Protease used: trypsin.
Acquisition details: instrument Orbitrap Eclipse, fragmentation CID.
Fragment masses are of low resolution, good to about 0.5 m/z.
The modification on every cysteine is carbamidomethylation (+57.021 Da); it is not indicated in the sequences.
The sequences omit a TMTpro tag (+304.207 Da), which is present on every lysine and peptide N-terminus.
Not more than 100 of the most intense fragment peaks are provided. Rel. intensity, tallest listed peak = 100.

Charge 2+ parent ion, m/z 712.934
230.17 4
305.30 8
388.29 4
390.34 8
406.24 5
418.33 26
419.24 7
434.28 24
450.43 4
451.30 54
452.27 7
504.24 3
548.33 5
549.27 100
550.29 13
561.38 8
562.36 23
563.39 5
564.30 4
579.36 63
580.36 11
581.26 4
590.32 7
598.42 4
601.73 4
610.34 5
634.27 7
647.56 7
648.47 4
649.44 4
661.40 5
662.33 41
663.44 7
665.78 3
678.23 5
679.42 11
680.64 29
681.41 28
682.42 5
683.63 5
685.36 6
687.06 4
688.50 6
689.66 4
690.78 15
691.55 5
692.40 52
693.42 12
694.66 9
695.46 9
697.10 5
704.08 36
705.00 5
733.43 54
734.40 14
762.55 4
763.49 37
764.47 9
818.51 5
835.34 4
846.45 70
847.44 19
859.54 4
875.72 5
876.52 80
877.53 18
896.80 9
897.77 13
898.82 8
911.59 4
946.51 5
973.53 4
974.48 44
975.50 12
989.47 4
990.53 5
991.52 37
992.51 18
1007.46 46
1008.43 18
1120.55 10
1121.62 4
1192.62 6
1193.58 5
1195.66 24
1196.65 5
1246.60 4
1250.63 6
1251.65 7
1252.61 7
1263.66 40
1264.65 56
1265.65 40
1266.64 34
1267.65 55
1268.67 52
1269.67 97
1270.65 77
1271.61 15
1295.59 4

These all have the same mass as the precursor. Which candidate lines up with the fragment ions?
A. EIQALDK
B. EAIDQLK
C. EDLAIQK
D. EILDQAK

Chosen: C (EDLAIQK). The matched b and y ions number 6 for A, 7 for B, 12 for C and 4 for D.

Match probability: 95%
Competing matches: EDIALQK [5%]
Fragment matches (first sequence):
y1: 451.30
y2: 579.36
y3: 692.40
y4: 763.49
y5: 876.52
y6: 991.52
b2: 549.27
b3: 662.33
b4: 733.43
b5: 846.45
b6: 974.48
y2-H2O: 561.38
y2-NH3: 562.36
y5-NH3: 859.54
y6-H2O: 973.53
a1: 406.24
a3: 634.27
a6: 946.51
b1 or y1-NH3: 434.28
p-H2O²⁺: 704.08
y1 M+1: 452.27
b2 M+1: 550.29
y2-NH3 M+1: 563.39
y2 M+1: 580.36
b3 M+1: 663.44
y3 M+1: 693.42
b4 M+1: 734.40
y4 M+1: 764.47
b5 M+1: 847.44
y5 M+1: 877.53
b6 M+1: 975.50
y6 M+1: 992.51